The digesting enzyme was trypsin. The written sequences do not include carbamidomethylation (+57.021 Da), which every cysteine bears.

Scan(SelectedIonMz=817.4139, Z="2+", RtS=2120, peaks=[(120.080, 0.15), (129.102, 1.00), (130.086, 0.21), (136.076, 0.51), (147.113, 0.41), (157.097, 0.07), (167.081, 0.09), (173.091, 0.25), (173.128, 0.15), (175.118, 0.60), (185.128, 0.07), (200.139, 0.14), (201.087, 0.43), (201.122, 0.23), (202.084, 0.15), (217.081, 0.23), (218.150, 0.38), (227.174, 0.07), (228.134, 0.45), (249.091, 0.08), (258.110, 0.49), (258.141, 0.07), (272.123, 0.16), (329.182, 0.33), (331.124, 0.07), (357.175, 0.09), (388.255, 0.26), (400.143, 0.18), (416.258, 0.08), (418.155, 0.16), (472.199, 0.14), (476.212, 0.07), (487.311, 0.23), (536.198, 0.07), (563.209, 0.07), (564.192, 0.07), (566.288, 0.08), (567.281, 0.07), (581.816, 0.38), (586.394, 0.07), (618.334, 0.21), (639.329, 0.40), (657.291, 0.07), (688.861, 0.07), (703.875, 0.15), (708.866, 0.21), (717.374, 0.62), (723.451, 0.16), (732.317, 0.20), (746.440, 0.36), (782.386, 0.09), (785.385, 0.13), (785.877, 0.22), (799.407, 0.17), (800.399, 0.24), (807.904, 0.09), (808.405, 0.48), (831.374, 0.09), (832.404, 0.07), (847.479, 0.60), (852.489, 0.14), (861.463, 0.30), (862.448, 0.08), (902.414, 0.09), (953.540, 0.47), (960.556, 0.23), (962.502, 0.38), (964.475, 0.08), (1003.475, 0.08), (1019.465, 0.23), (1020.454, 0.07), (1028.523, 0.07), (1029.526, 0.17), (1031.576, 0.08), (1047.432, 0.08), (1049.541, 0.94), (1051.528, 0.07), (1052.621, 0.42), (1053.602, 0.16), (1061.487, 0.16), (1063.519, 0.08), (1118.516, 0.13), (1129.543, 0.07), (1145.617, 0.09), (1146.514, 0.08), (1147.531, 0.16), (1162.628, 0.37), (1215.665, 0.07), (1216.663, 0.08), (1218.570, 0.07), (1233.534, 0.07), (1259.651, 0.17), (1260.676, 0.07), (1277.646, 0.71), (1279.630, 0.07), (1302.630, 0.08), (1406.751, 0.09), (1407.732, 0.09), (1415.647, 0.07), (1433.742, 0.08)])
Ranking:
1. AEGVDLSTDKMALQR (0.99)
PTMs: none
Error: -0.5 ppm
Matched intensity: 42%
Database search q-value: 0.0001
Precursor neutral mass: 1632.813 Da
Order not shown by the fragments: A1-E2, L13-Q14
Peak assignments:
- 173.091: a2
- 175.118: y1
- 201.087: b2
- 258.110: b3
- 272.123: internal GVD
- 329.182: a4
- 357.175: b4
- 416.258: y3
- 472.199: b5
- 567.281: b6-H2O
- 581.816: y10++
- 618.334: y5
- 639.329: y11++
- 688.861: y12++
- 708.866: y13-NH3++
- 717.374: y13++
- 746.440: y6
- 808.405: prec-H2O++
- 861.463: y7
- 962.502: y8
- 1049.541: y9
- 1145.617: y10-NH3
- 1147.531: b11
- 1162.628: y10
- 1218.570: b12
- 1259.651: y11-H2O
- 1277.646: y11
- 1433.742: y13